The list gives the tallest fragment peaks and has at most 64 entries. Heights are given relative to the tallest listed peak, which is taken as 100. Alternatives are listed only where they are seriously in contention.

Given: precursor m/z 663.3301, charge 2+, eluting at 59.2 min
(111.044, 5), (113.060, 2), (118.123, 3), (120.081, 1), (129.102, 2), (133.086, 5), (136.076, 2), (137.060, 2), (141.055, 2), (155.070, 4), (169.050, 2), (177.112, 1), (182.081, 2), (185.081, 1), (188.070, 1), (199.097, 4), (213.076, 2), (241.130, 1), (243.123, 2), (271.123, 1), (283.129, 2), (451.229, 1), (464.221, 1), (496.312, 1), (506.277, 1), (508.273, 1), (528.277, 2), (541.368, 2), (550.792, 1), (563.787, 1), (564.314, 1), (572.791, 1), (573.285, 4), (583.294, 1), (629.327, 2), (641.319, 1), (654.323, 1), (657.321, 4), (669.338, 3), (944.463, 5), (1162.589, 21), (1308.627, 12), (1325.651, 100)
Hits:
  RELEEMRVTY (probable)
Formula: C56H92N16O19S | Calculated mass: 1324.6445 Da | Bonds covered: 6 of 9 | Observed mass: 1324.646 Da | Residues the ladder does not order: R1-L3, M6-R7
Marked peaks: 182.081 = y1, 283.129 = y2, 669.338 = y5, 464.221 = y7(2+), 528.277 = b4, 657.321 = b5, 944.463 = b7, 572.791 = b9(2+), 563.787 = b9-H2O(2+), 629.327 = a5, 654.323 = parent-H2O(2+), 1325.651 = parent, 136.076 = imm Y

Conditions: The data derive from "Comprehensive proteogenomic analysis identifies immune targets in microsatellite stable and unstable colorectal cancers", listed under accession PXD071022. Taxon: Homo sapiens. Which protease was used? None; the peptides were measured undigested. Instrument used: Orbitrap Ascend.